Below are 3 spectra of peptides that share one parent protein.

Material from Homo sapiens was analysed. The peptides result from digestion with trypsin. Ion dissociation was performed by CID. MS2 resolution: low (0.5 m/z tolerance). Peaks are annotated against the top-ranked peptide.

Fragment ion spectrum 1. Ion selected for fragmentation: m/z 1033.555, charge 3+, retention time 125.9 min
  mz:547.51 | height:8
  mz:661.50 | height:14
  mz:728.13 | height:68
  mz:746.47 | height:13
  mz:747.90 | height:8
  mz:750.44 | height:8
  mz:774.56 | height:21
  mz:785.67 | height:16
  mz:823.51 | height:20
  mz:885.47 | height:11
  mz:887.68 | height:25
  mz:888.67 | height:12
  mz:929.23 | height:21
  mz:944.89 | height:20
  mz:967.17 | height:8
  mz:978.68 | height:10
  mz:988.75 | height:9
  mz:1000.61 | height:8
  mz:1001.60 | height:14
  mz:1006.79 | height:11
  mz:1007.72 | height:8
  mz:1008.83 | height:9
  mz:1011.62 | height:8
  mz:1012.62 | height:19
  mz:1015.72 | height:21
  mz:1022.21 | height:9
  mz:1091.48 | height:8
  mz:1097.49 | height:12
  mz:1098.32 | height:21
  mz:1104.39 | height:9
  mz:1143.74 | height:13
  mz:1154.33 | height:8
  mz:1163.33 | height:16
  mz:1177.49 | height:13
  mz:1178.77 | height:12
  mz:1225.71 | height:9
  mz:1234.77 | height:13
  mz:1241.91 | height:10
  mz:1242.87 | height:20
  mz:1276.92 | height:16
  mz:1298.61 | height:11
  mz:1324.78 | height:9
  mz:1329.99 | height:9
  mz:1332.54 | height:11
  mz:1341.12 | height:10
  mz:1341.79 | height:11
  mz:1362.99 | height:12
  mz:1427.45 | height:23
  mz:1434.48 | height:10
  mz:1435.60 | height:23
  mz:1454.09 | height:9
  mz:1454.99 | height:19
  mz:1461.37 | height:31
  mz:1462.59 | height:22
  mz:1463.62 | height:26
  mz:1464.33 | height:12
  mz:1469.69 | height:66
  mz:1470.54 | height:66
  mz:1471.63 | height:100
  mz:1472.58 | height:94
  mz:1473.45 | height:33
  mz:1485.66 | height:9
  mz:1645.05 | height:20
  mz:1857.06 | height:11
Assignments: y6 = 746.47, y7 +K[+304.2071] = 1178.77, y9 +FE = 1454.99, y9^2 = 728.13, y10^2 +D = 785.67, y12^2 +AE = 885.47, y13 +S = 1857.06, y13^2 = 929.23, y14^2 +V = 978.68, y17^2 +LQQ = 1163.33, y19^2 +NL = 1276.92, b2 +[+304.2071]-LE = 547.51, b3 +N = 661.50, b4 +L = 774.56, b5 +L = 887.68, b6 +Q = 1015.72, b7 +Q = 1143.74, b8 +V = 1242.87, b9 +S = 1329.99, b12 +AED = 1645.05, b15^2 +FEK[+304.2071] = 1177.49, b17^2 +QN = 1298.61, b18^2 +E = 1362.99, b19^2 +E = 1427.45, y17-H2O^2 = 1154.33, b20-H2O^2 = 1454.09, b5 M+1 = 888.67
Rank 1: [+304.2071]-LENLLQQVSAEDFEK[+304.2071]QNEEAR (99%)

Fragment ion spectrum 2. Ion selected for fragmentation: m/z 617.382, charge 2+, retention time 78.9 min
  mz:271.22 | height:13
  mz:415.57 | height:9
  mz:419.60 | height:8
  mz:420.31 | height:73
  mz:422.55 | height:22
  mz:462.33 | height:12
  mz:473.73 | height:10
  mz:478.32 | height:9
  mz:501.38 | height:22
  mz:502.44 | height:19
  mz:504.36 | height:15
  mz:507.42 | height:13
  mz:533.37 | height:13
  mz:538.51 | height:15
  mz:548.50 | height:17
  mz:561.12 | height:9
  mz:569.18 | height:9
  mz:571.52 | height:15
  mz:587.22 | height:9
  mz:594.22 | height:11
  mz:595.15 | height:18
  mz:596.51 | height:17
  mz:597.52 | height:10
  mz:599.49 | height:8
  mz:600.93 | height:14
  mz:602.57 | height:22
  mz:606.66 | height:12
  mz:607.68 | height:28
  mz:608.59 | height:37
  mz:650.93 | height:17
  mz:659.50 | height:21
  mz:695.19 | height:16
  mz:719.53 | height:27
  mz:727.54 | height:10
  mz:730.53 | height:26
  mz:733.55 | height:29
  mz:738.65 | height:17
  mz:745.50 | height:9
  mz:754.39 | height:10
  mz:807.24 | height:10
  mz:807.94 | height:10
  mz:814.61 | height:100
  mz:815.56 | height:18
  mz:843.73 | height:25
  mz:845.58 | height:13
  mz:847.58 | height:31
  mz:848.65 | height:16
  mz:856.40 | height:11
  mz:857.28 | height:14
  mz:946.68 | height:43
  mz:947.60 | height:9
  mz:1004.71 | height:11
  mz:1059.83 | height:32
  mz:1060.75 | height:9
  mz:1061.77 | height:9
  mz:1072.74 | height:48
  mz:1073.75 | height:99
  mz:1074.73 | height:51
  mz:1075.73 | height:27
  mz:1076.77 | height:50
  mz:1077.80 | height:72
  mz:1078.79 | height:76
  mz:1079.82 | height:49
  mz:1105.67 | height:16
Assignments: y5 = 501.38, y7 +LL = 727.54, y8 +S = 814.61, b1 +[+304.2071]-D = 420.31, b2 +S = 507.42, b4 +LL = 733.55, b6 +GG = 847.58, b7 +V = 946.68, b8 +L = 1059.83, y2-NH3 = 271.22, p-H2O^2 = 608.59, y8 M+1 = 815.56, b6 M+1 = 848.65, b7 M+1 = 947.60, b8 M+1 = 1060.75
Rank 1: [+304.2071]-DSLLGGVLR (98%)

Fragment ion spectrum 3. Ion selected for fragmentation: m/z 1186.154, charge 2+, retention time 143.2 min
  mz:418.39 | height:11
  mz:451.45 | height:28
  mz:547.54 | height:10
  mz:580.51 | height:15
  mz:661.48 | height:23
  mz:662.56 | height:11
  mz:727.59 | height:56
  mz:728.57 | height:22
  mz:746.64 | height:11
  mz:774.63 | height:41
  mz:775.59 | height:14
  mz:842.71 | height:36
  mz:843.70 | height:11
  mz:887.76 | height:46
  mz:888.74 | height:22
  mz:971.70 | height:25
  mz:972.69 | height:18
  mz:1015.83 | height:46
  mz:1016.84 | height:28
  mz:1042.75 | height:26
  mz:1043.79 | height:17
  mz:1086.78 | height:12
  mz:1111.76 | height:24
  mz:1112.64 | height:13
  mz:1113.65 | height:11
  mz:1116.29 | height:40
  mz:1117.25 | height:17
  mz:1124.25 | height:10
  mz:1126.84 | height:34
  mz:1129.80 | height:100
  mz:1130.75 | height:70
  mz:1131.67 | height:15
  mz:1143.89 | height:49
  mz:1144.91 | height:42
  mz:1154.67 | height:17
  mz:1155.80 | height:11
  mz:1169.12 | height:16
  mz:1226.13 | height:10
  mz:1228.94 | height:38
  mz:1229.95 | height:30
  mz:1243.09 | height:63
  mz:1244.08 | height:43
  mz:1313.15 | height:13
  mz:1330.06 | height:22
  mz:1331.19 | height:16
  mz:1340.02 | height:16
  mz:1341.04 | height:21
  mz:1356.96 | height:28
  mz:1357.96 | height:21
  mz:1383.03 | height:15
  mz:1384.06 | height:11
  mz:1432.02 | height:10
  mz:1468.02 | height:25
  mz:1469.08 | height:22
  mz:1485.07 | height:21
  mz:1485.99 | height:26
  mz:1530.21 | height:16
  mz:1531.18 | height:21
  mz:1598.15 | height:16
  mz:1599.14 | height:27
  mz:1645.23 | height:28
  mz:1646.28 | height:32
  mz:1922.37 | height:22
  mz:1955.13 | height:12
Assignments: y1 +K[+304.2071] = 451.45, y2 +E = 580.51, y3 +F = 727.59, y4 +D = 842.71, y5 +E = 971.70, y6 +A = 1042.75, y7 +S = 1129.80, y8 +V = 1228.94, y9 +Q = 1356.96, y10 +Q = 1485.07, y11 +L = 1598.15, b1 +[+304.2071]-L = 418.39, b2 +E = 547.54, b3 +N = 661.48, b4 +L = 774.63, b5 +L = 887.76, b6 +Q = 1015.83, b7 +Q = 1143.89, b8 +V = 1243.09, b9 +S = 1330.06, y7-H2O = 1111.76, y10-NH3 = 1468.02, b7-NH3 = 1126.84, b10-H2O = 1383.03, a4 = 746.64, b3 M+1 = 662.56, y3 M+1 = 728.57, b4 M+1 = 775.59, y4 M+1 = 843.70, b5 M+1 = 888.74, y5 M+1 = 972.69, b6 M+1 = 1016.84, y6 M+1 = 1043.79, y7-H2O M+1 = 1112.64, y7 M+1 = 1130.75, b7 M+1 = 1144.91, y8 M+1 = 1229.95, b8 M+1 = 1244.08, b9 M+1 = 1331.19, y9 M+1 = 1357.96, b10-H2O M+1 = 1384.06, y10-NH3 M+1 = 1469.08
Rank 1: [+304.2071]-LENLLQQVSAEDFEK[+304.2071] (99%)

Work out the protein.
Dedicator of cytokinesis protein 8 (DOCK8, Q8NF50).